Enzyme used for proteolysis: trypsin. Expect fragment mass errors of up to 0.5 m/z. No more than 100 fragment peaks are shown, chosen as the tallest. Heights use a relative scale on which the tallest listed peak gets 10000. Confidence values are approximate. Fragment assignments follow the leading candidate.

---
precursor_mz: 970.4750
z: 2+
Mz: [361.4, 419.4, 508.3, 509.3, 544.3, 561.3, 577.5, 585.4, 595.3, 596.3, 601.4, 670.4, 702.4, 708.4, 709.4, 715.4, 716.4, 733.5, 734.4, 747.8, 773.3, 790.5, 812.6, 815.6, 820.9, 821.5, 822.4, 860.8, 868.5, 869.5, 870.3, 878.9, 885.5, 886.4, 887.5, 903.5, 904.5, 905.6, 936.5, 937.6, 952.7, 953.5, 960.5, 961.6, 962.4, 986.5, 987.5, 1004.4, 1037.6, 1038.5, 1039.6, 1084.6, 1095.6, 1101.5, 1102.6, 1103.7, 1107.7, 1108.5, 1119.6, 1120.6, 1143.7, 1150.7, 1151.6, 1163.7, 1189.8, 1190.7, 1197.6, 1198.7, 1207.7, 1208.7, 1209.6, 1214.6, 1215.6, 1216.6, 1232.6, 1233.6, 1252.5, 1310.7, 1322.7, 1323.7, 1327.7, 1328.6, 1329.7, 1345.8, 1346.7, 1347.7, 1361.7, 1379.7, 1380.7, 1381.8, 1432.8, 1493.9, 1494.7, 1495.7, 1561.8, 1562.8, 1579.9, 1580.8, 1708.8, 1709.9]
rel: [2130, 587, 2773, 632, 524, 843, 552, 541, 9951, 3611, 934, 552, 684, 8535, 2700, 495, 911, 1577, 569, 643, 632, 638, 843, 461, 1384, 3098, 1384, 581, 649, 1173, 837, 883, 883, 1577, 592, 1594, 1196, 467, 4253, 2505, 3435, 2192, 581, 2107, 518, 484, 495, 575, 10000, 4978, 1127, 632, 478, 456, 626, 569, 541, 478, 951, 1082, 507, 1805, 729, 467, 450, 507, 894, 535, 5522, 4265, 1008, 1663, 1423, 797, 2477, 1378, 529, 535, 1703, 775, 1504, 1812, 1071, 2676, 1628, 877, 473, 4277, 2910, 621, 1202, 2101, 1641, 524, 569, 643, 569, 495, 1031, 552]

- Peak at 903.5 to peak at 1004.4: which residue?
  The separation is 100.9, consistent with threonine (T) at residue mass 101.0.

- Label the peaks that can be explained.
  361.4 is y3 +EGR, 508.3 is y4 +F, 595.3 is y5 +S, 708.4 is y6 +L, 821.5 is y7 +I, 936.5 is y8 +D, 1037.6 is y9 +T, 1150.7 is y10 +L, 1207.7 is y11 +G, 1322.7 is y12 +D, 1379.7 is y13 +G, 1493.9 is y14 +N, 820.9 is y15++ +F, 561.3 is b5, 733.5 is b7 +GD, 790.5 is b8 +G, 903.5 is b9 +L, 1004.4 is b10 +T, 1119.6 is b11 +D, 1232.6 is b12 +I, 1345.8 is b13 +L, 1432.8 is b14 +S, 1579.9 is b15 +F, 1708.8 is b16 +E, 1189.8 is y11-H2O, 1190.7 is y11-NH3, 1361.7 is y13-H2O, 869.5 is y16-H2O++, 544.3 is b5-NH3, 601.4 is b6-NH3, 715.4 is b7-H2O, 716.4 is b7-NH3, 773.3 is b8-NH3, 885.5 is b9-H2O, 886.4 is b9-NH3, 986.5 is b10-H2O, 987.5 is b10-NH3, 1101.5 is b11-H2O, 1102.6 is b11-NH3, 1214.6 is b12-H2O, 1327.7 is b13-H2O, 1328.6 is b13-NH3, 1561.8 is b15-H2O, 1562.8 is b15-NH3, 419.4 is a4, 961.6 is precursor-H2O++, 509.3 is y4 isotope, 596.3 is y5 isotope, 709.4 is y6 isotope, 734.4 is b7 isotope, 822.4 is y7 isotope, 887.5 is b9-NH3 isotope, 937.6 is y8 isotope, 1038.5 is y9 isotope, 1151.6 is y10 isotope, 1208.7 is y11 isotope, 1233.6 is b12 isotope, 1323.7 is y12 isotope, 1329.7 is b13-NH3 isotope, 1346.7 is b13 isotope, 1380.7 is y13 isotope, 1494.7 is y14 isotope, 1580.8 is b15 isotope, 1709.9 is b16 isotope

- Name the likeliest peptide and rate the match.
  1. LADFNGDGLTDILSFEGR (confidence 99%)